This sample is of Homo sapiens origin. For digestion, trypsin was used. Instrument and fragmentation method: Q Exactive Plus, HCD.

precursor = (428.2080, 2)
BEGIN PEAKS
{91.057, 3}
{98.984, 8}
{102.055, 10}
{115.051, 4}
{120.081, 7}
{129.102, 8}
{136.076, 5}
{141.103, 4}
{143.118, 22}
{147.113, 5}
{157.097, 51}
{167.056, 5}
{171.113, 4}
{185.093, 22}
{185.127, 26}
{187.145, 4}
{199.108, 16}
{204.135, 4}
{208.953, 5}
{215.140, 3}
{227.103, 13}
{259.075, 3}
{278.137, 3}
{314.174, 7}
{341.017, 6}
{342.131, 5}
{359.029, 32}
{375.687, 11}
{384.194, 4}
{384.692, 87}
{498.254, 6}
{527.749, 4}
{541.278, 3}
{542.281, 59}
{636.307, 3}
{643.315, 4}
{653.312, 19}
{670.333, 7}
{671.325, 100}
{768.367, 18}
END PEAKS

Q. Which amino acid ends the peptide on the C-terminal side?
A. R (arginine).

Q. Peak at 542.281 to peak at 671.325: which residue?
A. The gap amounts to 129.044; the matching residue is glutamate (E) at residue mass 129.043.

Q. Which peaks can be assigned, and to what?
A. 102.055: Imm-E, 157.097: a2, 185.093: b2, 185.127: y1, 199.108: int(PE-CO), 227.103: int(PE), 314.174: y2, 342.131: int(PED), 375.687: y6-H2O(2+), 384.692: y6(2+), 542.281: y4, 653.312: y5-H2O, 671.325: y5

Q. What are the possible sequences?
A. SPEDLER[+10.0083]
Confidence: very high, 99%

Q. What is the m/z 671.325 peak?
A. Ion y5 is the peak at m/z 671.325: the last 5 residues (EDLER), charge 1+.

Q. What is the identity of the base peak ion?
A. m/z 671.325, ion y5, the last 5 residues (EDLER), charge 1+.

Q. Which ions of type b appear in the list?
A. b2.

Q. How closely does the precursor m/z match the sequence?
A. That is an error of +0.6 ppm, since the calculated m/z is 428.2077.